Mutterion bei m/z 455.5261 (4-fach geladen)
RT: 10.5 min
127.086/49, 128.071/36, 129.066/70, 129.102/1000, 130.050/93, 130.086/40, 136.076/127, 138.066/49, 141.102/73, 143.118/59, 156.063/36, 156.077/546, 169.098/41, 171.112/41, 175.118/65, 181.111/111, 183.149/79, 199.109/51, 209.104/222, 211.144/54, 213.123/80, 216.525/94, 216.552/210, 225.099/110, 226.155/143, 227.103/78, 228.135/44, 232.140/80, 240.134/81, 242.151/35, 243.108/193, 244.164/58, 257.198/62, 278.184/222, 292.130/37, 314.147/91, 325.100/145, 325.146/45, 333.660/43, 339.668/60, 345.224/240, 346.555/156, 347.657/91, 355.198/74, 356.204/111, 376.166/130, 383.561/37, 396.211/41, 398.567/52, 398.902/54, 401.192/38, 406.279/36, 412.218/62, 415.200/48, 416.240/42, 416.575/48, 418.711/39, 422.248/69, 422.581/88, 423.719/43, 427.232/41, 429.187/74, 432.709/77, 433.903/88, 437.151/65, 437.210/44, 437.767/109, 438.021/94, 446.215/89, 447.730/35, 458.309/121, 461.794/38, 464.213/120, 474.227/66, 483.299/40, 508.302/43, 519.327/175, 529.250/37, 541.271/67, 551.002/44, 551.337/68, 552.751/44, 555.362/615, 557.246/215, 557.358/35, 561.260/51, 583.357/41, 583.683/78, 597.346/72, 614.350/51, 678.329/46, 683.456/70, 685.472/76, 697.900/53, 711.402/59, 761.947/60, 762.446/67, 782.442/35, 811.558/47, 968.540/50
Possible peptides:
1. APKKVEEPEKKPLIGR - high, 99%
Modified residues: none; Formula: C82H143N23O23; Theoretical neutral mass: 1818.0727 Da; Bond coverage: 12 of 15; Protein: G domain-containing protein (HERILL_LOCUS12652, A0A7R8V0T9); Position in protein: 2-17; Precursor neutral mass: 1818.075 Da; Residues whose order the peaks leave open: V5-E7, P8-E9
Peaks accounted for: 141.102 (a2), 169.098 (b2), 175.118 (y1), 232.140 (y2), 278.184 (y5^2+), 345.224 (y3), 346.555 (y9^3+), 355.198 (int(PEK)), 406.279 (y7^2+), 422.248 (b11^3+), 422.581 (b11^3+ M+1), 437.767 (y15^4+), 438.021 (y15^4+ M+1), 458.309 (y4), 461.794 (y8-H2O^2+), 508.302 (y13^3+), 519.327 (y9^2+), 551.002 (y14^3+), 551.337 (y14^3+ M+1), 555.362 (y5), 583.357 (y15^3+), 683.456 (y6), 697.900 (y12^2+), 711.402 (int(PKKVEE)), 761.947 (y13^2+), 762.446 (y13^2+ M+1), 782.442 (b7), 811.558 (y7)
Likely interfering peptide: HAGYQHGLTSSHNLASH (4+, m/z 454.97): 156.077 (y1), 209.104 (b2), 243.108 (y2), 314.147 (y3), 427.232 (y4), 429.187 (b4), 541.271 (y5), 557.246 (b5), 678.329 (y6)

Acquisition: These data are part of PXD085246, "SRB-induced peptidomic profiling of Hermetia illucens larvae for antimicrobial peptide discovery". The sample under study is from Hermetia illucens. Experimental condition: material: whole larvae; time: fifth-instar larvae, 24 h after challenge; treatment: untreated control; extract: 8 M urea lysate, ultrafiltration filtrate (peptides). Take into account that no protease digestion was applied to these peptides. Acquired on Q Exactive HF-X with HCD.